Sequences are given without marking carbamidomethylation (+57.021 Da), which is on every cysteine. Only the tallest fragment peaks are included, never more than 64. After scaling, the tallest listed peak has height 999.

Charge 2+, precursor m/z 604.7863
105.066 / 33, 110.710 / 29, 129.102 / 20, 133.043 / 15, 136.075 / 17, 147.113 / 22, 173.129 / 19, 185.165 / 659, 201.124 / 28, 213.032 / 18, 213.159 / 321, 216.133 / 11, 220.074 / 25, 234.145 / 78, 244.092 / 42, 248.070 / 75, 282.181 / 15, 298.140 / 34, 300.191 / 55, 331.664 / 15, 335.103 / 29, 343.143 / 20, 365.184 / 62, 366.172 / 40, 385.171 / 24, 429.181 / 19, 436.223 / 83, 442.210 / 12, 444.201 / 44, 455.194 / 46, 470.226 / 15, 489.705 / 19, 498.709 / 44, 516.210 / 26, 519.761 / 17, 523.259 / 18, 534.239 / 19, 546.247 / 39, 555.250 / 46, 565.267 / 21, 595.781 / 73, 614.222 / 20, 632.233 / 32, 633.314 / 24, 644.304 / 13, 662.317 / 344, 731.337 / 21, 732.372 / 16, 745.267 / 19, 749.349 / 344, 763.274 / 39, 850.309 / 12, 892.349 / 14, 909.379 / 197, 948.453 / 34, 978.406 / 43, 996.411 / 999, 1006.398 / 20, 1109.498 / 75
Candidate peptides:
1. VLSCSPEAMSK, 99%
PTMs: only the fixed ones
Molecular formula: C49H85N13O18S2
Monoisotopic mass: 1207.5577 Da
Explained intensity: 89%
Backbone bonds with an ion: 10 of 10
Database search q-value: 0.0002
Peak assignments: y1-18 = 129.102 | imm. C(cam) = 133.043 | y1 = 147.113 | int LS-28 = 173.129 | a2 = 185.165 | int LS = 201.124 | b2 = 213.159 | y2-18 = 216.133 | int SC-28 = 220.074 | y2 = 234.145 | int SC = 248.070 | b3-18 = 282.181 | int PEA = 298.140 | b3 = 300.191 | y6(2+) = 331.664 | int SCS = 335.103 | y3 = 365.184 | y7-18(2+) = 366.172 | int SPEA = 385.171 | int PEAM = 429.181 | y4 = 436.223 | b4-18 = 442.210 | y8(2+) = 455.194 | y9-18(2+) = 489.705 | y9(2+) = 498.709 | int PEAMS = 516.210 | y10-18(2+) = 546.247 | y10(2+) = 555.250 | y5 = 565.267 | precursor-18(2+) = 595.781 | b6 = 644.304 | y6 = 662.317 | y7-18 = 731.337 | y7 = 749.349 | y8-17 = 892.349 | y8 = 909.379 | y9-18 = 978.406 | y9 = 996.411 | y10 = 1109.498

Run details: Sample conditions: run type: standard; material: synthetic tryptic peptide pool. Acquired on Orbitrap Fusion ETD with HCD. No biological sample was used; the peptides were synthesised.